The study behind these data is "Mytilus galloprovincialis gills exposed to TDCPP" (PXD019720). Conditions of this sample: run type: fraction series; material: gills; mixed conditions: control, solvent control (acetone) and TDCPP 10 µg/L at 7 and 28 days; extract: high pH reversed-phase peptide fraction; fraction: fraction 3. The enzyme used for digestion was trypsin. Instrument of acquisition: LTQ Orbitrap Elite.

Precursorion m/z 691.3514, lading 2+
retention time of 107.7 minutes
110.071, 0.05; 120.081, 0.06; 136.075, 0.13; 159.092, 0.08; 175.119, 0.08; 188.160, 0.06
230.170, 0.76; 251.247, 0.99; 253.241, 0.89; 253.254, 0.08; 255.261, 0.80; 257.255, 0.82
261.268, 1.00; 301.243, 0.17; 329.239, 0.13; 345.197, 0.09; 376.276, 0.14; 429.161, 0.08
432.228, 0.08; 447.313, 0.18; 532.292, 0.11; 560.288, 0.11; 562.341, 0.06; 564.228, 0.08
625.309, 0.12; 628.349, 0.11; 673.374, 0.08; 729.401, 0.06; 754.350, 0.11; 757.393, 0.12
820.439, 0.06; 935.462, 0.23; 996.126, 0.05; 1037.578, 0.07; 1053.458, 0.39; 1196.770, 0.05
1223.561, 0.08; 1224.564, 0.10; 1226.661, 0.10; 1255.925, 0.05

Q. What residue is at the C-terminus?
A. It is arginine (R).

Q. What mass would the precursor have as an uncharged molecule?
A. 1380.688 Da, obtained as 2 × (m/z − 1.00728).

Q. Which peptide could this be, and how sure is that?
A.
* [TMT6plex]-VPSDEYWTR: 98%

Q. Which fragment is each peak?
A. y1 (175.119); y4 (625.309); y5 (754.350); y8 (1053.458); b1 (329.239); b4 (628.349); b5 (757.393); a1 (301.243); a5 (729.401); imm(Y) (136.075); imm(W) (159.092); cleaved tag (230.170)

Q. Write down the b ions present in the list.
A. b1, b4 and b5.

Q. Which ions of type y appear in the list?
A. y1, y4, y5 and y8.

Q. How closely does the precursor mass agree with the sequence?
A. A theoretical m/z of 691.3511 puts the error at +0.4 ppm.

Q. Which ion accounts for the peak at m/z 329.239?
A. The m/z 329.239 peak is b1, meaning the first residue (V), charge 1+.